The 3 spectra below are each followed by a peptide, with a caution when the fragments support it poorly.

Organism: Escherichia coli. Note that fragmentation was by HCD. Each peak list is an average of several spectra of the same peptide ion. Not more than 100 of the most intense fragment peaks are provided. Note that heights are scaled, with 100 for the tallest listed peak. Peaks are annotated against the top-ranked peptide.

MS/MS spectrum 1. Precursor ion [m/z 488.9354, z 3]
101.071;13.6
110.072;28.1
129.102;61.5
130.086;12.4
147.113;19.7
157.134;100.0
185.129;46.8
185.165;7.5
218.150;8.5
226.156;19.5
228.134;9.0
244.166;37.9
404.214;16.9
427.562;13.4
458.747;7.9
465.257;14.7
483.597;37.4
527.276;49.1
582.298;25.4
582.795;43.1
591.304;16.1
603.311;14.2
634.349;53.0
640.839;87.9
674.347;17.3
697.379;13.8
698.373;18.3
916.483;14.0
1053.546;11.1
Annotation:
147.113,y1
218.150,y2
603.311,y5
674.347,y6
916.483,y8
458.747,y8 2+
1053.546,y9
527.276,y9 2+
591.304,y10 2+
640.839,y11 2+
427.562,y11 3+
697.379,y12 2+
465.257,y12 3+
185.129,b2
129.102,y1-H2O
130.086,y1-NH3
582.298,y10-H2O 2+
582.795,y10-NH3 2+
157.134,a2
228.134,int(VQ)
101.071,Imm-Q
110.072,Imm-H
Potential peptides:
* ALVQHNKAEQQAK (99%)

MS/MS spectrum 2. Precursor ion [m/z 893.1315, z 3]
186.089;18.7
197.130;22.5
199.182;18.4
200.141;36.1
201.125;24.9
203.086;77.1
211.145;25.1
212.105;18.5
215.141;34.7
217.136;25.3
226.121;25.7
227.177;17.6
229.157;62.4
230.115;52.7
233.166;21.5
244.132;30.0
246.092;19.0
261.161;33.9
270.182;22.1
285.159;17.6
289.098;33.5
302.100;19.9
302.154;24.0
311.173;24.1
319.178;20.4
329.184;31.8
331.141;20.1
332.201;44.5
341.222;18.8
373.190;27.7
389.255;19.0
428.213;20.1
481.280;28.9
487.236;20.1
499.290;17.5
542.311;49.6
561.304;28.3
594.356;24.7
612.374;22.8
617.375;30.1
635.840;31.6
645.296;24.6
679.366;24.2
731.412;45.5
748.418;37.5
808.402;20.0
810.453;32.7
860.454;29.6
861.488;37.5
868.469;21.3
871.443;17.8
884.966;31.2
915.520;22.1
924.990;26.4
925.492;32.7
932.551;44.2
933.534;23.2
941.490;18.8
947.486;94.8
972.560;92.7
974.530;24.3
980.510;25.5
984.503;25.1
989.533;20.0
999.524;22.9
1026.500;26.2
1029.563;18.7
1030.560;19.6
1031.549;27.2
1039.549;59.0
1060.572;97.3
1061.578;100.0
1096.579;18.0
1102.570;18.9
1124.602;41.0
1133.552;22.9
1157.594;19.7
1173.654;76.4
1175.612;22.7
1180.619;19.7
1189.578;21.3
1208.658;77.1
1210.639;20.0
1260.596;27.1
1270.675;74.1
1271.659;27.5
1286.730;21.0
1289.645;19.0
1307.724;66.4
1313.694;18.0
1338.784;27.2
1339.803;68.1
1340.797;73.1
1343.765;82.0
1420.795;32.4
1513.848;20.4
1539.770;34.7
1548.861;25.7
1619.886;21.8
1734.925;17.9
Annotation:
617.375,y5
748.418,y6
861.488,y7
932.551,y8
1061.578,y9
1208.658,y10
1307.724,y11
1420.795,y12
1548.861,y13
1619.886,y14
810.453,y14 2+
1734.925,y15
924.990,y16 2+
1039.549,y18 2+
1124.602,y20 2+
203.086,b2
302.154,b3
487.236,b5
200.141,y3-NH3 2+
915.520,y8-NH3
980.510,y17-NH3 2+
285.159,int(VQG)
341.222,int(QIV)
428.213,int(N(deam)AQI)
925.492,y16 2+ iso1
Potential peptides:
* AMVQGITQNN(deam)AQIVFEALMSNLRK (75%)
* AMVQGITQN(deam)NAQIVFEALMSNLRK (20%)

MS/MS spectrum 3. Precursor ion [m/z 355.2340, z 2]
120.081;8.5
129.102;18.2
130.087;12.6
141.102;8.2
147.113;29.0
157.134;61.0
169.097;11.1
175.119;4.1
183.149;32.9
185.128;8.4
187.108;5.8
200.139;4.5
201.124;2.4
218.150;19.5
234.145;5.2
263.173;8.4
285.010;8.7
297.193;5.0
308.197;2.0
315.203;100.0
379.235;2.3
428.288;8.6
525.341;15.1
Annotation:
147.113,y1
218.150,y2
315.203,y3
428.288,y4
525.341,y5
263.173,y5 2+
185.128,b2
129.102,y1-H2O
130.087,y1-NH3
200.139,y2-H2O
201.124,y2-NH3
297.193,y3-H2O
157.134,a2
141.102,int(PA-CO)
169.097,int(PA)
308.197,int(PLP)
379.235,int(PLPA)
Potential peptides:
* ALPLPAK (99%)